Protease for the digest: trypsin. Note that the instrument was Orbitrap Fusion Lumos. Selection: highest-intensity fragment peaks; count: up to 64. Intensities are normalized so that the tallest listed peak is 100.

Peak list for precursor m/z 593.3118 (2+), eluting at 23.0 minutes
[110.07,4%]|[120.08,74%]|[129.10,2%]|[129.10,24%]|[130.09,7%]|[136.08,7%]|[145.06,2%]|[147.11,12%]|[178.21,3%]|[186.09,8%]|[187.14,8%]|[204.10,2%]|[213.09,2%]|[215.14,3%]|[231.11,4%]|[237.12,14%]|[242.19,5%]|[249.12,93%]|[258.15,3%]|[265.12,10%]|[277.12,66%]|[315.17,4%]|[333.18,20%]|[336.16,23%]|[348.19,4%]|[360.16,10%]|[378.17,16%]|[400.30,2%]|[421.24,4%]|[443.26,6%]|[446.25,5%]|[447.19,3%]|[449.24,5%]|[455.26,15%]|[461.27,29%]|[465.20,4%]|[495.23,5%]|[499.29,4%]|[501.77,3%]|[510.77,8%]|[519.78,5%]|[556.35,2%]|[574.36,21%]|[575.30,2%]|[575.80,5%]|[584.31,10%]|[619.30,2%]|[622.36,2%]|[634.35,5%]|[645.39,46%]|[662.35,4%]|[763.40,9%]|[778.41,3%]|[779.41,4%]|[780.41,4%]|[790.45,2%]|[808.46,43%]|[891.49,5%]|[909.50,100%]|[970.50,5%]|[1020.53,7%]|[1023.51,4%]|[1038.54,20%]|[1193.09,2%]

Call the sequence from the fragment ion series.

The precursor is at m/z 593.3118, its charge is 2+, and its neutral mass is 1184.609 Da.

y series, reading in from the C-terminus, initial value water plus a proton (19.018):
y1 147.11: +128.09 = K
y? 333.18: +186.07 = possibly W, or A + D, or E + G
y? 461.27: +128.09 = K
y? 574.36: +113.09 = L/I
y? 645.39: +71.03 = A
y? 808.46: +163.07 = Y
y? 909.50: +101.04 = T
y? 1038.54: +129.04 = E
Step from the last y ion to MH+: 147.08 = F

b series, read from the N-terminus, starting from a proton (1.007):
b2 277.12: +276.11 = possibly E + F
b3 378.17: +101.05 = T

Combined: FETYALK{186.07}K. These steps give only the mass of each gap. I and L are not distinguished.

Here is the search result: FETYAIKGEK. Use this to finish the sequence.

186.07: GE, 186.064 by calculation
Whole peptide: calculated 1184.608 Da, measured 1184.609.

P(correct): 99%
Fragment assignments:
- imm(F), 120.08
- y1-H2O, 129.10
- y1-NH3, 130.09
- imm(Y), 136.08
- y1, 147.11
- internal TY-CO, 237.12
- internal IK, 242.19
- a2, 249.12
- y2-H2O, 258.15
- internal TY, 265.12
- b2, 277.12
- y3-H2O, 315.17
- y3, 333.18
- internal TYA, 336.16
- internal YAI, 348.19
- b3-H2O, 360.16
- b3, 378.17
- y4-H2O, 443.26
- y8-H2O++, 446.25
- internal TYAI, 449.24
- y8++, 455.26
- y4, 461.27
- internal ETYA, 465.20
- y9-H2O++, 510.77
- y9++, 519.78
- y5-H2O, 556.35
- y5, 574.36
- precursor-H2O++, 584.31
- y6, 645.39
- y7-H2O, 790.45
- y7, 808.46
- y8-H2O, 891.49
- y8, 909.50
- y9-H2O, 1020.53
- y9, 1038.54